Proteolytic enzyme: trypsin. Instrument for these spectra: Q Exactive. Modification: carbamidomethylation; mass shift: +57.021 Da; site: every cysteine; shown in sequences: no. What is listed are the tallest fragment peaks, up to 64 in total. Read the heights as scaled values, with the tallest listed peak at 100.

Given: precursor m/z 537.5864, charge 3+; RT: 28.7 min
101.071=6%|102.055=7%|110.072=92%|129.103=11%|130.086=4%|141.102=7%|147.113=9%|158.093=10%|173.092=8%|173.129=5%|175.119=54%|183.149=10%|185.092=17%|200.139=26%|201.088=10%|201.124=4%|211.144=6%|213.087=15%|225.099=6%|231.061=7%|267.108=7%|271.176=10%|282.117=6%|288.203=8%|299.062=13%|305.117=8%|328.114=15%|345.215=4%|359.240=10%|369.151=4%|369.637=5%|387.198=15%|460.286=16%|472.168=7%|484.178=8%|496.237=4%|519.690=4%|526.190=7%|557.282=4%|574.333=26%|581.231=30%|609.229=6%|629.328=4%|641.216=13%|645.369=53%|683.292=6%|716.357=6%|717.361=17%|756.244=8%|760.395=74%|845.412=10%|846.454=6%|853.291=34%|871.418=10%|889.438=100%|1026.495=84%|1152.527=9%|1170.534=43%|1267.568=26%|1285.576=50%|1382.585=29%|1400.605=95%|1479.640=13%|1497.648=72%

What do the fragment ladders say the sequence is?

At charge 3+, a precursor m/z of 537.5864 gives a neutral mass of 1609.737 Da.

y ladder from the C-terminus, baseline water + proton = 19.018:
y1 175.119: +156.101 = R
y2 288.203: +113.084 = L/I
y3 359.240: +71.037 = A
y4 460.286: +101.046 = T
y5 574.333: +114.047 = N
y6 645.369: +71.036 = A
y7 760.395: +115.026 = D
y8 889.438: +129.043 = E
y9 1026.495: +137.057 = H
y(n) 1285.576: +259.081 = tentatively C(+57.02) + V, or M + Q, order unknown
y(n) 1400.605: +115.029 = D
y(n) 1497.648: +97.043 = P
From the last y ion to the intact peptide (MH+): 113.10 = L/I

So far the sequence reads LPD[gap 259.081]HEDANTALR, with masses in place of the unread parts. Any L could be I.

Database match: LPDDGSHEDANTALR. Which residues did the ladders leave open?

259.081: DGS, 259.080 by calculation
Peptide mass: 1609.733 Da (calculated).

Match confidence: almost certain
Labelled peaks:
889.438,y8
1400.605,y13
110.072,H immonium
1026.495,y9
760.395,y7
1497.648,y14
175.119,y1
645.369,y6
1285.576,y12
1382.585,y13-H2O
574.333,y5
1267.568,y12-H2O
185.092,PD-CO internal
460.286,y4
213.087,PD internal
328.114,PDD internal
1479.640,y14-H2O
359.240,y3
183.149,a2
271.176,y2-NH3
158.093,y1-NH3
288.203,y2
173.092,TA internal
267.108,HE internal
472.168,PDDGS internal
102.055,E immonium
231.061,DD internal
609.229,PDDGSH internal
225.099,SH internal
211.144,b2